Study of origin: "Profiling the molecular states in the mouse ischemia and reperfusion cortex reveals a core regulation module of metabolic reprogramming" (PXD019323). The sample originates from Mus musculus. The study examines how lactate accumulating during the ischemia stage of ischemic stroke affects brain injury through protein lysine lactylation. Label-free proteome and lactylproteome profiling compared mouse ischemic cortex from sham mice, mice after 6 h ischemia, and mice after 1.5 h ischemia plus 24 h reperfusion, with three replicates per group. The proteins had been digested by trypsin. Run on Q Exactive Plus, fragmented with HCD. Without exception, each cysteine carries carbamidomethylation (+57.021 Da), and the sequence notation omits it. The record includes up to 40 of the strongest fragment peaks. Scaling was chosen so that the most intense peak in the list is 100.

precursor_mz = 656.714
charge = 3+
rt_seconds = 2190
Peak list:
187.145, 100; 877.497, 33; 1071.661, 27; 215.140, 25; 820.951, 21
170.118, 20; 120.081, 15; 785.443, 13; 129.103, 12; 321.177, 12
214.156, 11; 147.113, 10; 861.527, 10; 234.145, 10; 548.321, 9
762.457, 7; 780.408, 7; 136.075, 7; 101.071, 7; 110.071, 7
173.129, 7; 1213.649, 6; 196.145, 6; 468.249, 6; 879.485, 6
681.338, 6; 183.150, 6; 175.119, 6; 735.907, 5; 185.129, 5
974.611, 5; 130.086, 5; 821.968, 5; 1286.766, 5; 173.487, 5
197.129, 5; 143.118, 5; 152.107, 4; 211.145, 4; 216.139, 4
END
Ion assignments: y1 +K = 147.113 | y2 +S = 234.145 | y3 +S = 321.177 | y4 +F = 468.249 | y10 = 1213.649 | y12^2+ +TR = 735.907 | y13^2+ +V = 785.443 | y14^2+ +A = 820.951 | y15^2+ +L = 877.497 | b2 +TI = 215.140 | b12 = 1286.766 | y1-H2O = 129.103 | y1-NH3 = 130.086 | b2-H2O = 197.129 | a2 = 187.145 | LA internal = 185.129 | immonium F = 120.081
First choice: TILAVTRPFISSK(+86.04)FSSK
Estimated confidence: more likely than not, 75%